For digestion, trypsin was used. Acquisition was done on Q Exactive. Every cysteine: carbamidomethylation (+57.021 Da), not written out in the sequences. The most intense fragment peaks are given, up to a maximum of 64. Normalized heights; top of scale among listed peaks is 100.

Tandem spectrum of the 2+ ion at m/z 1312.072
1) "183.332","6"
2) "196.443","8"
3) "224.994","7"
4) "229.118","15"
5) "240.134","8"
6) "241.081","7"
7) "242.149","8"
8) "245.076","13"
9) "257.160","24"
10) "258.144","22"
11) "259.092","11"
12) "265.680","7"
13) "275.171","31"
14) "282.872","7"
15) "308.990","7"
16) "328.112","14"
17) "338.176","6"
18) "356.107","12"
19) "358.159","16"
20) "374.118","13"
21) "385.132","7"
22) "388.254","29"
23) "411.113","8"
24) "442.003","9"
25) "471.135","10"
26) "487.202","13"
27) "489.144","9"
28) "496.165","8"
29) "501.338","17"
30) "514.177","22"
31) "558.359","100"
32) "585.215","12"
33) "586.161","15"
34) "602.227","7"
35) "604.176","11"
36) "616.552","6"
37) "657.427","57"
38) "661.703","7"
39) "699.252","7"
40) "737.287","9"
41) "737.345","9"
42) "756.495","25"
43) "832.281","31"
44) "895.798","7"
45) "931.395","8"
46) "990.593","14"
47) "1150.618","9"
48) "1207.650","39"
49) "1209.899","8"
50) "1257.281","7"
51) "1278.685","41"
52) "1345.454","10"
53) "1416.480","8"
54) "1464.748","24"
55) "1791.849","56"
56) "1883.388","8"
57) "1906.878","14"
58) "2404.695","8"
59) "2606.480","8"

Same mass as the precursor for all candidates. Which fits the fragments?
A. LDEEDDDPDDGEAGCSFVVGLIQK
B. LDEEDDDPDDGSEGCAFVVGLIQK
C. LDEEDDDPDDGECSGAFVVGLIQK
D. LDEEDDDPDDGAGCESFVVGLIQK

A; LDEEDDDPDDGEAGCSFVVGLIQK. Matched b and y ions by option: 20 for A, 14 for B, 16 for C and 15 for D.

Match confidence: firm, 99%
Fragment ions: 229.118 b2, 241.081 internal-EE-H2O, 242.149 internal-IQ, 245.076 internal-DE, 257.160 y2-H2O, 258.144 y2-NH3, 259.092 internal-EE, 275.171 y2, 328.112 internal-DDP, 356.107 internal-DEE-H2O, 358.159 b3, 374.118 internal-DEE, 385.132 internal-PDDG, 388.254 y3, 487.202 b4, 489.144 internal-DEED, 501.338 y4, 514.177 internal-PDDGE, 558.359 y5, 585.215 internal-PDDGEA, 602.227 b5, 657.427 y6, 756.495 y7, 832.281 b7, 990.593 y9, 1150.618 y10, 1207.650 y11, 1278.685 y12, 1345.454 b12, 1416.480 b13, 1464.748 y14, 1791.849 y17, 1906.878 y18